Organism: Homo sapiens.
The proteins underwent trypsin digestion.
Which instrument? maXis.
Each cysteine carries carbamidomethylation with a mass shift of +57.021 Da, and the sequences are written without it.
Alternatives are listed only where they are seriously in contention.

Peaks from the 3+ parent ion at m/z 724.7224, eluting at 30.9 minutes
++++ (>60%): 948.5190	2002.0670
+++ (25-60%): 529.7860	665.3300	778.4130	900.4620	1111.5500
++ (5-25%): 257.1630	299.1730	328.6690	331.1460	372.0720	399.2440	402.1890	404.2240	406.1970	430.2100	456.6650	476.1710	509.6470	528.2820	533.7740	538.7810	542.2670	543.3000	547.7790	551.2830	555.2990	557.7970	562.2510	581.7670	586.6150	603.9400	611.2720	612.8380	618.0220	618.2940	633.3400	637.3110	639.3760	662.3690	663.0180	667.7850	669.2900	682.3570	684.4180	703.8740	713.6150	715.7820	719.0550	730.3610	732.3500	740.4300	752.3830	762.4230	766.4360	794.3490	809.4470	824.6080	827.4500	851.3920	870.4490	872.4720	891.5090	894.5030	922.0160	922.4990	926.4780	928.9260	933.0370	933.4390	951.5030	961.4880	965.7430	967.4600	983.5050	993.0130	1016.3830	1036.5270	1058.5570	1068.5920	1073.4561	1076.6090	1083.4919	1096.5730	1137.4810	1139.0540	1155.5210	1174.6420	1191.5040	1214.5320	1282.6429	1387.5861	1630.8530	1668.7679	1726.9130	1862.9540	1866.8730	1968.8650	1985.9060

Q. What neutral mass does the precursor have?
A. The m/z less the proton mass (1.00728), all multiplied by 3, is 2171.145 Da.

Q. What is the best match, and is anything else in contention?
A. AVCVLKGDGPVQGIINFEQK [99%]

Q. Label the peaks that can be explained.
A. {"y2-H2O": 257.16, "int QGI": 299.17, "b3": 331.15, "b4": 430.21, "y9-H2O++": 529.79, "y9++": 538.78, "b5": 543.30, "y4": 551.28, "y5": 665.33, "precursor-NH3+++": 719.06, "y6": 778.41, "a9": 872.47, "y7": 891.51, "b9": 900.46, "y8": 948.52, "y18-NH3++": 993.01, "y9-H2O": 1058.56, "a11": 1068.59, "b11": 1096.57, "y18": 2002.07}

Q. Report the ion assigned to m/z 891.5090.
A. m/z 891.5090 is assigned as y7, that is, the last 7 residues (IINFEQK), charge 1+.

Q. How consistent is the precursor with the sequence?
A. Theoretical m/z 724.7209; mass error +2.1 ppm.

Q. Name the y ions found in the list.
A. y4, y5, y6, y7, y8, y9 and y18.

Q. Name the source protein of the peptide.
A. Superoxide dismutase [Cu-Zn] (SOD1, P00441), residues 5 to 24.